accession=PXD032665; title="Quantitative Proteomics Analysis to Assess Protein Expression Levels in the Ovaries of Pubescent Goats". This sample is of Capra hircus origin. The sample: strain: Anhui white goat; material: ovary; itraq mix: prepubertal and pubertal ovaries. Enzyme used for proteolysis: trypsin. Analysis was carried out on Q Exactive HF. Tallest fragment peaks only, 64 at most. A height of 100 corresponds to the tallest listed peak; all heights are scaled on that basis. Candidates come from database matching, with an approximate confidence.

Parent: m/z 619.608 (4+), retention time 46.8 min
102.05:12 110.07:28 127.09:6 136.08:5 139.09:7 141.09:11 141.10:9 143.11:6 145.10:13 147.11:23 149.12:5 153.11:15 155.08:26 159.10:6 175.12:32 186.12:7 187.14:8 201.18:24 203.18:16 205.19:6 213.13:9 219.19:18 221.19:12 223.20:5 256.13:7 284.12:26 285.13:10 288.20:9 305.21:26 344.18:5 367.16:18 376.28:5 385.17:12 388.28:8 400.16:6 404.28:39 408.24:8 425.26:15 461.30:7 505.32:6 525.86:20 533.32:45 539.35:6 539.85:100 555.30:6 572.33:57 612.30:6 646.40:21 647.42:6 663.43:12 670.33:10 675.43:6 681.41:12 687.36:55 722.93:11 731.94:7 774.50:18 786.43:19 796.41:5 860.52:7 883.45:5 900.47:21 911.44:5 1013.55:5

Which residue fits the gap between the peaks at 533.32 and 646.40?
The gap amounts to 113.08; the matching residue is leucine or isoleucine (L/I) at residue mass 113.08.

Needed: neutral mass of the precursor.
M = (m/z − 1.00728) × 4 = 2474.403 Da.

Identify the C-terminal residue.
Residue: arginine (R).

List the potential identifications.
{"(+304.21)-VELK(+304.21)PGETLNVN(+0.98)FHLR": "very strong, 99%"}

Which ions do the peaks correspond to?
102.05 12 imm(E)
110.07 28 imm(H)
127.09 6 int PG-CO
136.08 5 none
139.09 7 none
141.09 11 none
141.10 9 none
143.11 6 none
145.10 13 none
147.11 23 none
149.12 5 none
153.11 15 none
155.08 26 int PG
159.10 6 none
175.12 32 y1
186.12 7 none
187.14 8 none
201.18 24 none
203.18 16 none
205.19 6 none
213.13 9 y3 2+
219.19 18 none
221.19 12 none
223.20 5 none
256.13 7 none
284.12 26 int PGE
285.13 10 int FH
288.20 9 y2
305.21 26 none
344.18 5 y5 2+
367.16 18 none
376.28 5 a1
385.17 12 int PGET
388.28 8 none
400.16 6 int N(+0.98)FH
404.28 39 b1
408.24 8 y3-NH3
425.26 15 y3
461.30 7 none
505.32 6 a2
525.86 20 none
533.32 45 b2
539.35 6 none
539.85 100 b4 2+
555.30 6 y4-NH3
572.33 57 y4
612.30 6 int PGETLN
646.40 21 b3
647.42 6 none
663.43 12 none
670.33 10 y5-NH3
675.43 6 int ELK(+304.21)
681.41 12 b7 2+
687.36 55 y5
722.93 11 b8-H2O 2+
731.94 7 b8 2+
774.50 18 none
786.43 19 y6
796.41 5 none
860.52 7 none
883.45 5 y7-NH3
900.47 21 y7
911.44 5 none
1013.55 5 y8

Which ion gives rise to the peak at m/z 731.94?
The peak at m/z 731.94 comes from b8 2+, that is, the first 8 residues (VELKPGET), charge 2+.